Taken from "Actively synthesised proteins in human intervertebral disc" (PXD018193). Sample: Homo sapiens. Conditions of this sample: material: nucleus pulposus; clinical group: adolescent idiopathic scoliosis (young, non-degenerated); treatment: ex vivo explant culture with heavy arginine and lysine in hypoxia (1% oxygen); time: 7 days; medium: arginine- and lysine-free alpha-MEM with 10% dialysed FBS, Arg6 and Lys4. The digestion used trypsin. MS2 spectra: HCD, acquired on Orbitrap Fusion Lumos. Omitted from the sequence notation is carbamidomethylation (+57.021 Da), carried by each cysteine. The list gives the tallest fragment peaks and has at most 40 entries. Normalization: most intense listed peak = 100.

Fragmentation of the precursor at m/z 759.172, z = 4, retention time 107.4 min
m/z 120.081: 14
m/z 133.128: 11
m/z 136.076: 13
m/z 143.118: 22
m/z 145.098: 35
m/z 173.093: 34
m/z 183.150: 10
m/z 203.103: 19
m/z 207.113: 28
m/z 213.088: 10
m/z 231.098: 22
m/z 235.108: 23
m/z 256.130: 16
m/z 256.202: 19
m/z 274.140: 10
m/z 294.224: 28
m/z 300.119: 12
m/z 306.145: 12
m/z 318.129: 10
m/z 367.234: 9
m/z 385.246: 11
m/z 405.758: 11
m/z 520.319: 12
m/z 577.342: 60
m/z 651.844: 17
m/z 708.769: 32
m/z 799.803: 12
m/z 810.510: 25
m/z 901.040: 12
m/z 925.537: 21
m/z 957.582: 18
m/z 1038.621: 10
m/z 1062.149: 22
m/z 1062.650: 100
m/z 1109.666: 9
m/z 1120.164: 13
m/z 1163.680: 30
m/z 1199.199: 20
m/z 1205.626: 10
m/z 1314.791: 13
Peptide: TATESFASDPILYR[Label:13C(6)]PVAVALDTK[Label:2H(4)]GPEIR[Label:13C(6)], 99%
Calculated mass: 3032.6523 Da; Protein match: Pyruvate kinase PKM (PKM, P14618); Taxon: Homo sapiens; Precursor neutral mass: 3032.659 Da; Order not shown by the fragments: T1-A2, E4-F6, P10-I11, Y13-V18, T22-K23, P25-E26, I27-R28
Explained peaks:
m/z 120.081: 14 = imm. F
m/z 133.128: 11 = n/a
m/z 136.076: 13 = imm. Y
m/z 143.118: 22 = n/a
m/z 145.098: 35 = a2
m/z 173.093: 34 = b2
m/z 183.150: 10 = n/a
m/z 203.103: 19 = TE-CO internal
m/z 207.113: 28 = SF-CO internal
m/z 213.088: 10 = DP internal
m/z 231.098: 22 = TE internal
m/z 235.108: 23 = SF internal
m/z 256.130: 16 = b3-H2O
m/z 256.202: 19 = n/a
m/z 274.140: 10 = b3
m/z 294.224: 28 = y2
m/z 300.119: 12 = SDP internal
m/z 306.145: 12 = SFA internal
m/z 318.129: 10 = TES internal
m/z 367.234: 9 = PVAV internal
m/z 385.246: 11 = n/a
m/z 405.758: 11 = y7++
m/z 520.319: 12 = y4
m/z 577.342: 60 = y5
m/z 651.844: 17 = n/a
m/z 708.769: 32 = y19+++
m/z 799.803: 12 = y22+++
m/z 810.510: 25 = y7
m/z 901.040: 12 = y16++
m/z 925.537: 21 = y8
m/z 957.582: 18 = y17++
m/z 1038.621: 10 = y9
m/z 1062.149: 22 = n/a
m/z 1062.650: 100 = y19++
m/z 1109.666: 9 = y10
m/z 1120.164: 13 = y20++
m/z 1163.680: 30 = y21++
m/z 1199.199: 20 = y22++
m/z 1205.626: 10 = n/a
m/z 1314.791: 13 = n/a